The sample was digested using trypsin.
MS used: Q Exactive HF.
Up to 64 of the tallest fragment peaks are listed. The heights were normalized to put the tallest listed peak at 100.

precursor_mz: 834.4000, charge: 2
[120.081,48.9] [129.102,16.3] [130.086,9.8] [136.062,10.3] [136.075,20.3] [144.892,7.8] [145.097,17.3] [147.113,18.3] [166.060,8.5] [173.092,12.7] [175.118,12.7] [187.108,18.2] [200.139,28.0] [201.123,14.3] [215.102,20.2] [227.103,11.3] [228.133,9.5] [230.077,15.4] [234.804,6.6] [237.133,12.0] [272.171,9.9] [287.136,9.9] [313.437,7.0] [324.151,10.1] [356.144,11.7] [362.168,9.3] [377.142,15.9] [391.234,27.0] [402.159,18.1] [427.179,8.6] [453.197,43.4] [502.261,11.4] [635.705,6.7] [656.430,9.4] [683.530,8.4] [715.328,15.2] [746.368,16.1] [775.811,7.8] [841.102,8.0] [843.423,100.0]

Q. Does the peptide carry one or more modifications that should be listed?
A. No, there is none to report.

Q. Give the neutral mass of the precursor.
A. 1666.785 Da, found by subtracting 1.00728 from the m/z and multiplying the difference by 2.

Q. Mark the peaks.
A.
m/z 120.081: Imm-F
m/z 129.102: y1-H2O+
m/z 130.086: y1-NH3+
m/z 136.075: Imm-Y
m/z 145.097: a2+
m/z 147.113: y1+
m/z 173.092: b2+
m/z 227.103: int. PE
m/z 230.077: int. ND
m/z 287.136: b3+
m/z 356.144: int. PEE
m/z 377.142: int. NDF
m/z 391.234: y3+
m/z 402.159: b4+
m/z 453.197: int. PPEE
m/z 502.261: y4-H2O+
m/z 746.368: y6+
m/z 843.423: y7+

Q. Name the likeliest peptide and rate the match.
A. TANDFYIPPEEPFK (confident)